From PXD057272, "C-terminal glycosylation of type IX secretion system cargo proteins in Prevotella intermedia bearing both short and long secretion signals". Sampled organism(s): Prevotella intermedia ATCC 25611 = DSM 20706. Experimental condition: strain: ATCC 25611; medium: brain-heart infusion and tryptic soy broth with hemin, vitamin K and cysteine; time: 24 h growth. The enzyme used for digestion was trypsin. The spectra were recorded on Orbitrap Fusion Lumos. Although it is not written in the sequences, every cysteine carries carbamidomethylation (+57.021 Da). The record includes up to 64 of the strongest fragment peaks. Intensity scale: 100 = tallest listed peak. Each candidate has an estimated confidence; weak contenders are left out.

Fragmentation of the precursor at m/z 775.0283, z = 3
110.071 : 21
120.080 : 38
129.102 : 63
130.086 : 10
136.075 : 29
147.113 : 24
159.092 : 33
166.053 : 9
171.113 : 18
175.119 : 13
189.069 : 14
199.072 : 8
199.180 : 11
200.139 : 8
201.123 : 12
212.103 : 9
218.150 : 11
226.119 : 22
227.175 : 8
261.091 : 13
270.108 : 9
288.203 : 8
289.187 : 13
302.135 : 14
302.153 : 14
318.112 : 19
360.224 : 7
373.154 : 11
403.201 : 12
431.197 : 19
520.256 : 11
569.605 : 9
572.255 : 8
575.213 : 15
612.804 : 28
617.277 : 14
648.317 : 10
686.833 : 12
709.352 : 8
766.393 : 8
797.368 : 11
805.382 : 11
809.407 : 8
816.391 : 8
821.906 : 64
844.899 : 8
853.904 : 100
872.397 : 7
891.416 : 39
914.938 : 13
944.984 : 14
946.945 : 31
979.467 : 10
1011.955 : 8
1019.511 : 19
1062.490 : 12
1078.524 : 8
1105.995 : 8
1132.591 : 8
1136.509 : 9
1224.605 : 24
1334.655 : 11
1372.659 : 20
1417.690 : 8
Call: LGMEWPQM(ox)SDLKGWQCAAAK (99%)
Theoretical neutral mass: 2322.0595 Da
Precursor error: +1.5 ppm
Matched intensity: 58%
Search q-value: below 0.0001
Measured neutral mass: 2322.063 Da
Residues the ladder does not order: L1-G2, Q7-M8, S9-D10, G13-W14
Marked peaks: 129.102 y1-H2O+, 130.086 y1-NH3+, 147.113 y1+, 159.092 Imm-W, 171.113 b2+, 200.139 y2-H2O+, 201.123 y2-NH3+, 218.150 y2+, 289.187 y3+, 302.153 b3+, 318.112 int. GME, 360.224 y4+, 373.154 int. PQM(ox), 403.201 a4+, 431.197 b4+, 520.256 y5+, 575.213 int. PQM(ox)SD, 617.277 b5+, 648.317 y6+, 805.382 y14++, 821.906 y15-CH4SO++, 844.899 y15-H2O++, 853.904 y15++, 891.416 y8+, 946.945 y16++, 1019.511 y9+, 1132.591 y10+, 1334.655 y12+, 1417.690 y13-CH4SO+